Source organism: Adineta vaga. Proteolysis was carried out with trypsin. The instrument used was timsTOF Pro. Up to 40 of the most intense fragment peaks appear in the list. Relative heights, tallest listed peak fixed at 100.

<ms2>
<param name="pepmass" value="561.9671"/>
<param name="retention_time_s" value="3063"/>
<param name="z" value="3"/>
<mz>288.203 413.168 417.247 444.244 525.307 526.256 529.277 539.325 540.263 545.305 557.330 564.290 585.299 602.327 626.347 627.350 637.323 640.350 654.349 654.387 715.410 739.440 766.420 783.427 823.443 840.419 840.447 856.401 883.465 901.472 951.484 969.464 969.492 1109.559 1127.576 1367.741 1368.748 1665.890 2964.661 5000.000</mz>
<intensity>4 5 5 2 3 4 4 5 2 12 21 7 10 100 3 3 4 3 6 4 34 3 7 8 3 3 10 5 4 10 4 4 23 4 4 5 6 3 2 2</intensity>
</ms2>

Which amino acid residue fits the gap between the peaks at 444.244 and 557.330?
That is a gap of 113.086, so it matches leucine or isoleucine (L/I) (residue mass 113.084).

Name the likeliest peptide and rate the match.
SDLKLPEGELGQEIR
ID confidence: 99%
Close rivals: n/a

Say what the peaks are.
602.327,y(5)
715.410,y(6)
969.492,b(9)
557.330,b(5)
545.305,y(4)
901.472,y(8)
585.299,y(5)-NH3
840.447,b(8)
783.427,b(7)
564.290,y(10) 2+
1368.748,y(12)
413.168,internal-PEGE
539.325,b(5)-H2O
417.247,y(3)
1127.576,y(10)
288.203,y(2)
1109.559,y(10)-H2O
654.387,b(6)
883.465,y(8)-H2O
951.484,b(9)-H2O
444.244,b(4)

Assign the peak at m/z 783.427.
The ion b(7) accounts for m/z 783.427: the first 7 residues (SDLKLPE), charge 1+.

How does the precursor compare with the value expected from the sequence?
The mass error is -2.6 ppm, as the calculated m/z is 561.9686.

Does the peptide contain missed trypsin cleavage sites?
1 skipped, after K4.

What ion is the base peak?
Peak m/z 602.327 -> y(5): the last 5 residues (GQEIR), charge 1+.